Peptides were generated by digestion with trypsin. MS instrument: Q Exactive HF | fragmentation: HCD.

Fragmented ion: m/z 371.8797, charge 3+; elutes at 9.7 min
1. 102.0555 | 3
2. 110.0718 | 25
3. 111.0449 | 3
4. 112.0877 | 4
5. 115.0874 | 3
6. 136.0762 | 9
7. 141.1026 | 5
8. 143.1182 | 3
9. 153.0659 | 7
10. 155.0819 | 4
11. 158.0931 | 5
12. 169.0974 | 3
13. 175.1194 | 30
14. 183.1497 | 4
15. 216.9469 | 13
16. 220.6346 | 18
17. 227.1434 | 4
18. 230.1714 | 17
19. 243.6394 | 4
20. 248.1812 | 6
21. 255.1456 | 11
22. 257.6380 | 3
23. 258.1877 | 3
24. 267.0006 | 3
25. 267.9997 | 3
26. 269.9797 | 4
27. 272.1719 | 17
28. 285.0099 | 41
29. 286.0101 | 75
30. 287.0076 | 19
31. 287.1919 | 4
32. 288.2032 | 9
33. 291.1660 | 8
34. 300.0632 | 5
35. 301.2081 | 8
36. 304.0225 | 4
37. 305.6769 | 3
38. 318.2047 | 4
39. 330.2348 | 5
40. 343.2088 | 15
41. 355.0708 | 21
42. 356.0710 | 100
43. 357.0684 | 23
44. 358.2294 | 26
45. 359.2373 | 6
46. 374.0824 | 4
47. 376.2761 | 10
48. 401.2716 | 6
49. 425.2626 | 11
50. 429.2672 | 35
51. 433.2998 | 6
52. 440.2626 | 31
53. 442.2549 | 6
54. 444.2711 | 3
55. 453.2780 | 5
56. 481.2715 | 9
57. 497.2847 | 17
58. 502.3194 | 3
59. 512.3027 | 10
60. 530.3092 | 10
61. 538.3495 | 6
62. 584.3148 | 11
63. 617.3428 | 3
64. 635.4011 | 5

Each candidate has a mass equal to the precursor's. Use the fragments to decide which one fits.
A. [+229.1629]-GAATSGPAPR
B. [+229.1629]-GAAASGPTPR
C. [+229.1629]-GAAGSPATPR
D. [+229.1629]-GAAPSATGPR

A, peptide [+229.1629]-GAATSGPAPR.

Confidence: 99%
Fragment matches:
112.09 immonium R-17
158.09 y1-17
175.12 y1
220.63 y4^2
230.17 tag ion
255.15 y2-17
272.17 y2
287.19 b1
330.23 a2
343.21 y3
358.23 b2
401.27 a3
429.27 b3
440.26 y4
497.28 y5
502.32 a4
512.30 b4-18
530.31 b4
584.31 y6
617.34 b5